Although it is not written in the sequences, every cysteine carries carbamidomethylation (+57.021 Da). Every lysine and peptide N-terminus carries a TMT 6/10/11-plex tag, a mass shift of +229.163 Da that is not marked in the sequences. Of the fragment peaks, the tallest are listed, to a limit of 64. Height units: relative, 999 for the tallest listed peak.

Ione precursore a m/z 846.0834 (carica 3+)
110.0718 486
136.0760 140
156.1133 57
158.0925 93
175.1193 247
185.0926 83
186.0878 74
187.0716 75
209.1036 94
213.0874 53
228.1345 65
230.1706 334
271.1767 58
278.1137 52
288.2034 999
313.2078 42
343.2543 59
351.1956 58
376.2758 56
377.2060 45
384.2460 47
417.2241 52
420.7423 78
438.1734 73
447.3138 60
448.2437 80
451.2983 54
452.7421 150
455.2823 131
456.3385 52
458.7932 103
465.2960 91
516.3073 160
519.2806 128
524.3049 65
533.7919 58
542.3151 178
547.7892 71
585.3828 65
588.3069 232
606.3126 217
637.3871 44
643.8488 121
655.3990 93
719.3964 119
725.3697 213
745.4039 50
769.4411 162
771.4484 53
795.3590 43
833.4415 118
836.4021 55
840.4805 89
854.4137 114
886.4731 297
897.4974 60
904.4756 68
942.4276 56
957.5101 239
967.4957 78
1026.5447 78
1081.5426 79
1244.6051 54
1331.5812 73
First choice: M[Oxidation]AASLNAGETTYNLEHANDLR [firm]
PTMs: oxidation on M1
Elemental formula: C103[13C]4H171N30[15N]O38S
Calculated monoisotopic mass: 2535.2227 Da
Precursor error: +2.3 ppm
Matched intensity: 72%
Bond coverage: 15 of 20
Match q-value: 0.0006
Source protein: Rabenosyn-5 (Rbsn, Q80Y56)
Order not fixed by the main ion series: G8-T11, A17-D19
Interpreted peaks:
110.0718 486 "imm(H)"
136.0760 140 "imm(Y)"
156.1133 57 "none"
158.0925 93 "y1-NH3"
175.1193 247 "y1"
185.0926 83 "none"
186.0878 74 "NA internal"
187.0716 75 "GE internal"
209.1036 94 "HA internal"
213.0874 53 "none"
228.1345 65 "LN internal"
230.1706 334 "tag ion"
271.1767 58 "y2-NH3"
278.1137 52 "YN internal"
288.2034 999 "y2"
313.2078 42 "none"
343.2543 59 "none"
351.1956 58 "none"
376.2758 56 "none"
377.2060 45 "b1"
384.2460 47 "b2-CH4SO"
417.2241 52 "none"
420.7423 78 "none"
438.1734 73 "HAND internal"
447.3138 60 "none"
448.2437 80 "b2"
451.2983 54 "none"
452.7421 150 "none"
455.2823 131 "b3-CH4SO"
456.3385 52 "none"
458.7932 103 "none"
465.2960 91 "none"
516.3073 160 "none"
519.2806 128 "b3"
524.3049 65 "none"
533.7919 58 "none"
542.3151 178 "b4-CH4SO"
547.7892 71 "none"
585.3828 65 "none"
588.3069 232 "y5"
606.3126 217 "b4"
637.3871 44 "none"
643.8488 121 "none"
655.3990 93 "b5-CH4SO"
719.3964 119 "b5"
725.3697 213 "y6"
745.4039 50 "none"
769.4411 162 "b6-CH4SO"
771.4484 53 "none"
795.3590 43 "none"
833.4415 118 "b6"
836.4021 55 "y7-H2O"
840.4805 89 "b7-CH4SO"
854.4137 114 "y7"
886.4731 297 "b7-H2O"
897.4974 60 "b8-CH4SO"
904.4756 68 "b7"
942.4276 56 "none"
957.5101 239 "none"
967.4957 78 "y8"
1026.5447 78 "b9-CH4SO"
1081.5426 79 "y9"
1244.6051 54 "y10"
1331.5812 73 "none"
Likely interfering peptide: LLEGEDAHLSSSQFSSGSQSSR (3+), giving b2 456.34, b3 585.38, b5 771.45, y8 795.36, y9 942.43, b7 957.51, y13 1331.58

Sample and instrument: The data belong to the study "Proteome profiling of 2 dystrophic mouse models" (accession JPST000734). The origin of the sample is Mus musculus. Recorded for this sample: strain: C57BL/6 background; material: tibialis anterior muscle; health: mixed: healthy and Duchenne muscular dystrophy models; time: 80 weeks of age; multiplexed genotypes: wild type, mdx, mdx52 (3 mice each); fraction: IEF fraction 56. Cleaved with trypsin. The measurements used Q Exactive as the mass spectrometer and HCD for fragmentation.